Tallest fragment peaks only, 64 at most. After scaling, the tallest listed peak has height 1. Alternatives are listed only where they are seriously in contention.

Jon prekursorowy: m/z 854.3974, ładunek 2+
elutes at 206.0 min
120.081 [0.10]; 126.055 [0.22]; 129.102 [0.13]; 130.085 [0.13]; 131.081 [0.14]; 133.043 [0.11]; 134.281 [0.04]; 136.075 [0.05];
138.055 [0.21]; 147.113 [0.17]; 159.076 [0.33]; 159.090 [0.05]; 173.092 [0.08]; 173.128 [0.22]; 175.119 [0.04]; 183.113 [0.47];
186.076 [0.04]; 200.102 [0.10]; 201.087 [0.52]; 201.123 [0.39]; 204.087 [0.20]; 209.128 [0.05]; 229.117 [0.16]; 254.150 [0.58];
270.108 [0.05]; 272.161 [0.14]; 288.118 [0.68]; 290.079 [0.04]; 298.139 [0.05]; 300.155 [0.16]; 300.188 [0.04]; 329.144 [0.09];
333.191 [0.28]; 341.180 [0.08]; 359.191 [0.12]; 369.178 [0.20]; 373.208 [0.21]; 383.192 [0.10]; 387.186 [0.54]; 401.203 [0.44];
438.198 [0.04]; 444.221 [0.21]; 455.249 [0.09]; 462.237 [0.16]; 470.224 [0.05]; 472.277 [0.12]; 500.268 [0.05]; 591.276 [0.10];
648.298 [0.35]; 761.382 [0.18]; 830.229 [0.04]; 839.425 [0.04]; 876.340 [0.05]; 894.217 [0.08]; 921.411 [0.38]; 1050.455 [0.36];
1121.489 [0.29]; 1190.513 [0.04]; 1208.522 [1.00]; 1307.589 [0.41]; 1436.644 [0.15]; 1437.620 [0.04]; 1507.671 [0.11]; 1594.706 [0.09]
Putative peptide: ISAEVSAEC(cam)LGEEWK, probability 0.99
Formula: C73H114N18O27S
Calculated monoisotopic mass: 1706.7822 Da
Bond coverage: 14 of 14
Protein match: 40S ribosomal protein S6 (TRIADDRAFT_63768, B3RSK1)
Residues the ladder does not order: none
Peaks accounted for: 147.11 is y1; 333.19 is y2; 462.24 is y3; 591.28 is y4; 648.30 is y5; 761.38 is y6; 921.41 is y7; 1050.46 is y8; 1121.49 is y9; 1208.52 is y10; 1307.59 is y11; 1436.64 is y12; 1507.67 is y13; 1594.71 is y14; 201.12 is b2; 272.16 is b3; 401.20 is b4; 500.27 is b5; 129.10 is y1-H2O; 130.09 is y1-NH3; 444.22 is y3-H2O; 1190.51 is y10-H2O; 183.11 is b2-H2O; 254.15 is b3-H2O; 383.19 is b4-H2O; 173.13 is a2; 373.21 is a4; 472.28 is a5; 131.08 is internal-SA-CO; 159.08 is internal-SA; 173.09 is internal-AE-CO; 201.09 is internal-AE; 229.12 is internal-EV; 270.11 is internal-SAE-H2O; 288.12 is internal-SAE; 290.08 is internal-EC(cam); 300.16 is internal-AEV; 387.19 is internal-SAEV; 133.04 is Imm-C(cam); 159.09 is Imm-W

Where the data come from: The sample was sourced from Trichoplax sp. H2. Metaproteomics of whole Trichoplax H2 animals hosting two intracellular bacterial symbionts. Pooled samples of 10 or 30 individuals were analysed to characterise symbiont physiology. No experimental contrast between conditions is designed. The sample: material: whole animals. Digestion of the proteins employed trypsin. Run on Q Exactive, fragmented with HCD.